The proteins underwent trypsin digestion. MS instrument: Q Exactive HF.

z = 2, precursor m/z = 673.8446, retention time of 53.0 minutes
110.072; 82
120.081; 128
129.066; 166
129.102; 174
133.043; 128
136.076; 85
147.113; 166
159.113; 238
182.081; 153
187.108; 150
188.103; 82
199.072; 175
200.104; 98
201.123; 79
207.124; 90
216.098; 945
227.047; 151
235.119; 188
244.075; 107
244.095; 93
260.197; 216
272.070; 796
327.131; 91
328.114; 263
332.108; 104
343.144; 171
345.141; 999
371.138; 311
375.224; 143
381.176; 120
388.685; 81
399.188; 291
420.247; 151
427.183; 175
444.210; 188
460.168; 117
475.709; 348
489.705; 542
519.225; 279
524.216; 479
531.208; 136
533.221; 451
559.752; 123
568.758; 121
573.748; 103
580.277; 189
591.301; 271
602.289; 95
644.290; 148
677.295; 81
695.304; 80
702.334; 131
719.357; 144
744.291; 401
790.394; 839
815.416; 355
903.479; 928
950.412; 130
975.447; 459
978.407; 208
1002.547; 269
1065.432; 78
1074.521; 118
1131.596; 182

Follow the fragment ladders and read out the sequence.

The precursor at m/z 673.8446, charge 2+, has a neutral mass of 1345.675 Da.

From a start of water plus a proton (19.018), the y ions read from the C-terminal end:
y1 147.113: +128.095 = K
y2 260.197: +113.084 = L/I
y3 375.224: +115.027 = D
y5 591.301: +216.077 = a gap (could be D + T, or E + S, in either order)
y6 719.357: +128.056 = Q
y7 790.394: +71.037 = A
y8 903.479: +113.085 = L/I
y9 1002.547: +99.068 = V
y10 1131.596: +129.049 = E
Remaining mass between the last y ion and MH+: 215.09 = a gap (could be N + T, or Q + S, in either order)

Take a proton (1.007) as the start and read the b series from the N-terminus:
b2 216.098: +215.091 = a gap (could be N + T, or Q + S, in either order)
b3 345.141: +129.043 = E
b4 444.210: +99.069 = V

These singly charged ions give only part of the sequence: [215.091]EVLAQ[216.077]DLK. Any L could be I.

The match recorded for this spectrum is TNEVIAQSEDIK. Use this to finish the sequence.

TN weighs 215.091, for the gap of 215.091.
SE weighs 216.075, for the gap of 216.077.
Calculated mass 1345.673 Da; observed 1345.675 Da.

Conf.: 99%
Peak assignments: 147.113 (y1), 260.197 (y2), 375.224 (y3), 591.301 (y5), 719.357 (y6), 790.394 (y7), 903.479 (y8), 1002.547 (y9), 1131.596 (y10), 216.098 (b2), 345.141 (b3), 444.210 (b4), 129.102 (y1-H2O), 702.334 (y6-NH3), 199.072 (b2-NH3), 327.131 (b3-H2O), 328.114 (b3-NH3), 427.183 (b4-NH3), 188.103 (a2), 200.104 (int AQ), 244.095 (int NE), 332.108 (int SED), 460.168 (int QSED)